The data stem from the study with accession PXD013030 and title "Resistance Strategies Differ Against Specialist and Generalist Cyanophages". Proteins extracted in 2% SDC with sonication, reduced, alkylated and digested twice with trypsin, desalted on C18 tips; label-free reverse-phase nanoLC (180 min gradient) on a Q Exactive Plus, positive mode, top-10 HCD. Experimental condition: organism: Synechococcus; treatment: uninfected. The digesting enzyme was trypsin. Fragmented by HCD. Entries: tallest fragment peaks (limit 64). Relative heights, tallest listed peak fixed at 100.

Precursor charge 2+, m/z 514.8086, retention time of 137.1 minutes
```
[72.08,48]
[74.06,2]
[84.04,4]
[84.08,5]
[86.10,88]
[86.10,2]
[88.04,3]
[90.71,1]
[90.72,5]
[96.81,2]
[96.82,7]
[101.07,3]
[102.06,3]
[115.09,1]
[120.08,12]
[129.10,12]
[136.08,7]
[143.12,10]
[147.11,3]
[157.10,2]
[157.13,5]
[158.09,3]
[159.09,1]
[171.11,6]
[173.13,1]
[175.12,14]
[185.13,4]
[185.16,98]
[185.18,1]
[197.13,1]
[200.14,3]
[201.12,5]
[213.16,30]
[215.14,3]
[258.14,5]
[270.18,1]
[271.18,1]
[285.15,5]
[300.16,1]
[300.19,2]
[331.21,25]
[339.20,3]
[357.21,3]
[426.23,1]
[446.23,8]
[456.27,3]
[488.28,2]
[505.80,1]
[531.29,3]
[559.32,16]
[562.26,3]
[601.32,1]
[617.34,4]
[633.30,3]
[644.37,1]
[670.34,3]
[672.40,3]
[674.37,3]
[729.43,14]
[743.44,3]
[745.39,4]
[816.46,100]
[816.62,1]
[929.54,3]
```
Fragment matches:
72.08 → imm(V)
86.10 → imm(L/I)
88.04 → imm(D)
129.10 → int(GV-28)
143.12 → int(GL-28)
157.10 → int(GV)
158.09 → y1-17
171.11 → int(GL)
173.13 → int(IS-28)
175.12 → y1
185.16 → a2
201.12 → int(IS)
213.16 → b2
258.14 → int(ISG)
300.19 → b3
331.21 → y3
339.20 → b4-18
357.21 → b4
446.23 → y4
456.27 → y9-18^2
505.80 → parent-18^2
559.32 → y5
672.40 → y6
729.43 → y7
816.46 → y8
929.54 → y9
Sequence: VISGLLDGVR
Reliability: confident
Could also be: none close
PTMs: none; Molecular formula: C45H81N13O14; Calculated monoisotopic mass: 1027.6026 Da; Cleavages seen: 8 of 9; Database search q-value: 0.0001